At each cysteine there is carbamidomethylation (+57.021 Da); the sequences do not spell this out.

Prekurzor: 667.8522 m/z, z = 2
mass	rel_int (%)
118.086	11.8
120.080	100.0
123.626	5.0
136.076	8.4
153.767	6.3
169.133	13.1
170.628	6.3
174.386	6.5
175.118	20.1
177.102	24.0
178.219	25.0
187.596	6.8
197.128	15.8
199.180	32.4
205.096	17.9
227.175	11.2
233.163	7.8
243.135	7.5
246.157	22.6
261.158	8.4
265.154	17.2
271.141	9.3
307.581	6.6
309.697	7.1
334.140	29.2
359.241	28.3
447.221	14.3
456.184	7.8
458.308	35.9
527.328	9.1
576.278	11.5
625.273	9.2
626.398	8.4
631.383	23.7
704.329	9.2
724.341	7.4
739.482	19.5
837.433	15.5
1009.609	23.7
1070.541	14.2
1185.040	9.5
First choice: ADFLEQPVLGFV
Estimated probability: 0.75
Precursor neutral mass: 1333.690 Da
Assignments: 118.086 y1 | 120.080 imm F | 265.154 y2 | 334.140 b3 | 447.221 b4 | 631.383 y6 | 704.329 b6 | 1070.541 b10

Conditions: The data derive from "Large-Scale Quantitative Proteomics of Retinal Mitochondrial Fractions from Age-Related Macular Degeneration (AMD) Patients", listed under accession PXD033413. The sample under study is from Homo sapiens. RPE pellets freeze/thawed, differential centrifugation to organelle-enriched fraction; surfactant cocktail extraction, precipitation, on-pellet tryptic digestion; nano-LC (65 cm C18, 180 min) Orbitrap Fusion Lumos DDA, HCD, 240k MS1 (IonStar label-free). Recorded for this sample: material: retinal pigment epithelium, organelle-enriched fraction; clinical group: early AMD (Minnesota Grading System stage 2). Digestion of the proteins employed trypsin. Spectra from Orbitrap Fusion Lumos.